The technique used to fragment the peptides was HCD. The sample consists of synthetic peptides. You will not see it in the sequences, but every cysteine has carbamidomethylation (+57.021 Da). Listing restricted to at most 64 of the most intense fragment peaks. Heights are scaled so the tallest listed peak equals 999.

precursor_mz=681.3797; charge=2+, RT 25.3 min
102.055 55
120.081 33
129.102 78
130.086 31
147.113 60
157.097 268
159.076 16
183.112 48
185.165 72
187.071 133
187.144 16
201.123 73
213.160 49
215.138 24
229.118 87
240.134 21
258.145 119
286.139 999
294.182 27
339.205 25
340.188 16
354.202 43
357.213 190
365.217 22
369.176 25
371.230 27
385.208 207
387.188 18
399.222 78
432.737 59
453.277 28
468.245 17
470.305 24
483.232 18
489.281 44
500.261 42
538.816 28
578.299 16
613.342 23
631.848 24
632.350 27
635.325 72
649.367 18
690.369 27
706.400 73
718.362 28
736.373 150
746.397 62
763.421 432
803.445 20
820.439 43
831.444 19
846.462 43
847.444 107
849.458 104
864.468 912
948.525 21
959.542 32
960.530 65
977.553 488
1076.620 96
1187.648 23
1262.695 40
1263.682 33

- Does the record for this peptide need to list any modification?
  Modifications to report: none.

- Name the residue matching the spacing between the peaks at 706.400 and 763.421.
  A difference of 57.021 is observed; it matches glycine (G), residue mass 57.021.

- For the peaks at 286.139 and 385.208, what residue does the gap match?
  The gap is 99.069, which matches valine (V), residue mass 99.068.

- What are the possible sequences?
    VGEVITGGQRAFK [99%]

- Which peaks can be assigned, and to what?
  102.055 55 imm E
120.081 33 imm F
129.102 78 a2
130.086 31 y1-NH3
147.113 60 y1
157.097 268 b2
159.076 16 int TG
183.112 48 ?
185.165 72 int VI-CO
187.071 133 int GE
187.144 16 int IT-CO
201.123 73 int EV-CO
213.160 49 int VI
215.138 24 int IT
229.118 87 int EV
240.134 21 ?
258.145 119 a3
286.139 999 b3
294.182 27 y2
339.205 25 ?
340.188 16 ?
354.202 43 ?
357.213 190 a4
365.217 22 y3
369.176 25 ?
371.230 27 int VITG
385.208 207 b4
387.188 18 ?
399.222 78 int GEVI
432.737 59 y8++
453.277 28 ?
468.245 17 ?
470.305 24 ?
483.232 18 ?
489.281 44 y9++
500.261 42 ?
538.816 28 y10++
578.299 16 ?
613.342 23 ?
631.848 24 y12++
632.350 27 y5-NH3
635.325 72 ?
649.367 18 ?
690.369 27 ?
706.400 73 y6
718.362 28 ?
736.373 150 ?
746.397 62 y7-NH3
763.421 432 y7
803.445 20 ?
820.439 43 ?
831.444 19 ?
846.462 43 y8-H2O
847.444 107 y8-NH3
849.458 104 ?
864.468 912 y8
948.525 21 ?
959.542 32 y9-H2O
960.530 65 y9-NH3
977.553 488 y9
1076.620 96 y10
1187.648 23 y11-H2O
1262.695 40 y12
1263.682 33 ?